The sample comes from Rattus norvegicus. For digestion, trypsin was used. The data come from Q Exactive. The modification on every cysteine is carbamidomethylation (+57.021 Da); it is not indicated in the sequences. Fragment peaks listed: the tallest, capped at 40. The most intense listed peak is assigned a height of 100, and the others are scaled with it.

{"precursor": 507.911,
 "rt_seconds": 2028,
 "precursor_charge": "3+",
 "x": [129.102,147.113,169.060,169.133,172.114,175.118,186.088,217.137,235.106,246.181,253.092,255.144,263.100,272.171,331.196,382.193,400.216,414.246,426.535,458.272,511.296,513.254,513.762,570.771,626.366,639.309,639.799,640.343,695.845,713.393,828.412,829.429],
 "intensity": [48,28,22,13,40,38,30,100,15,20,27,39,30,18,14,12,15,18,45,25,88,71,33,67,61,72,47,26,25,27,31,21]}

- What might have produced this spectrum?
  MLHDNRDEPAAPR (high, 99%)

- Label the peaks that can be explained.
  y1	175.118
a2	217.137
HD internal	253.092
y2-NH3	255.144
y2	272.171
b3	382.193
y4	414.246
y11^3	426.535
y5	511.296
y9^2	513.254
y10^2	570.771
y11^2	639.309
y6	640.343
y12^2	695.845